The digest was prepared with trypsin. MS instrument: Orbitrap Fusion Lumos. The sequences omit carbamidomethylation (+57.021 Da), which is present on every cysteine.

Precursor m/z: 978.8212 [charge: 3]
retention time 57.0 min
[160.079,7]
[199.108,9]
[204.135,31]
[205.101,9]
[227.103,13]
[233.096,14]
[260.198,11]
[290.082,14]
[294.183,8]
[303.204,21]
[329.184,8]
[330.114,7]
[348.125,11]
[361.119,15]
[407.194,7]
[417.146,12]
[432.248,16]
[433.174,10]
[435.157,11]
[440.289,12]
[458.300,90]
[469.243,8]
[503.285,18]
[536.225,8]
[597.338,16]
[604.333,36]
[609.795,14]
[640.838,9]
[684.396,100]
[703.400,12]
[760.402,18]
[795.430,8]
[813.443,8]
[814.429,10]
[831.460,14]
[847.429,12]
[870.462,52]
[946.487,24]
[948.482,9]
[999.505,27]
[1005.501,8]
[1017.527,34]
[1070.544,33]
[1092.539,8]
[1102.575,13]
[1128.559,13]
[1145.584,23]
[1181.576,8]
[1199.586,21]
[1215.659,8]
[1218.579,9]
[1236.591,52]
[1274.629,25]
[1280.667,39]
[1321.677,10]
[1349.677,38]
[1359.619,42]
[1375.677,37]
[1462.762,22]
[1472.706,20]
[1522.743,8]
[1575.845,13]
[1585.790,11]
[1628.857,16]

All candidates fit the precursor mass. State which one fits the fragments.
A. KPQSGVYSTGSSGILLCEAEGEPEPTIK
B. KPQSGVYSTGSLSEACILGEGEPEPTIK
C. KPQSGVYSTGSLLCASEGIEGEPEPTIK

Which one? A, KPQSGVYSTGSSGILLCEAEGEPEPTIK. The counts of b and y ions that match are 21 for A, 12 for B and 12 for C.

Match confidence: 0.99
Ions assigned:
- 199.108: internal PT
- 227.103: internal EP
- 260.198: y2
- 290.082: internal CE
- 361.119: internal CEA
- 407.194: internal SGVY
- 440.289: y4-H2O
- 458.300: y4
- 469.243: internal PQSGV
- 597.338: b6
- 609.795: b13-H2O(2+)
- 684.396: y6
- 760.402: b7
- 795.430: y7-H2O
- 813.443: y7
- 847.429: b8
- 870.462: y8
- 948.482: b9
- 999.505: y9
- 1005.501: b10
- 1070.544: y10
- 1092.539: b11
- 1181.576: y11-H2O
- 1199.586: y11
- 1218.579: b13-H2O
- 1236.591: b13
- 1321.677: a14
- 1349.677: b14
- 1359.619: y12
- 1462.762: b15
- 1472.706: y13
- 1575.845: b16
- 1585.790: y14
Likely co-fragmented peptide: MTDSFTEQADQVTAEVGK, charge 2, m/z 978.95; its peaks: y2 204.135, b2 233.096, y3 303.204, b3 348.125, y4 432.248, b4 435.157, y5 503.285, y6 604.333, y7 703.400, y8 831.460, y9 946.487, y10 1017.527, y11 1145.584, y12 1274.629, y13 1375.677, y14 1522.743